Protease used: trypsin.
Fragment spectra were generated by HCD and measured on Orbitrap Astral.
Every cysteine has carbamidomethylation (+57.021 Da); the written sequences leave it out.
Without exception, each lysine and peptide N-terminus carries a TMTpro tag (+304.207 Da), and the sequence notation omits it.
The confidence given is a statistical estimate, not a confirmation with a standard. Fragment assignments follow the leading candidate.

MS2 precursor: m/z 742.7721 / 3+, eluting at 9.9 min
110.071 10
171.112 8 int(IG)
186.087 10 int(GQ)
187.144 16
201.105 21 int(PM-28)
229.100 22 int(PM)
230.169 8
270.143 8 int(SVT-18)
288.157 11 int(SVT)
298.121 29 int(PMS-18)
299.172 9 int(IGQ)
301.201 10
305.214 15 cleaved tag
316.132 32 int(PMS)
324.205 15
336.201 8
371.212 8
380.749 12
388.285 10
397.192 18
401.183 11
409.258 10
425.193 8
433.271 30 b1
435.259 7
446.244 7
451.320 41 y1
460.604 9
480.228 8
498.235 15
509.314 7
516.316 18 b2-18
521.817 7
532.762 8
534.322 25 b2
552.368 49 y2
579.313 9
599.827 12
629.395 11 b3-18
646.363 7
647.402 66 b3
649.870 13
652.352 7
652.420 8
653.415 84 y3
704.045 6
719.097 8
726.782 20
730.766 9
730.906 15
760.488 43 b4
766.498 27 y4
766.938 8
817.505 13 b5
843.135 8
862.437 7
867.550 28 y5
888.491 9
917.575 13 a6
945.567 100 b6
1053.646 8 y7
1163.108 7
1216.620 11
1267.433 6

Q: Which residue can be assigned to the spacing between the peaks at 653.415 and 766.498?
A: Subtraction gives 113.083, which matches the residue mass of leucine or isoleucine (L/I) (113.084).

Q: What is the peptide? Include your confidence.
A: QTIIGQPMSVTITTK (prob. 99%)

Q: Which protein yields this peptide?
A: Tripartite motif-containing protein 2 (TRIM2, Q9C040), residues 337 to 351.

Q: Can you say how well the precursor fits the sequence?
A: The m/z calculates to 742.7723, so the error is -0.3 ppm.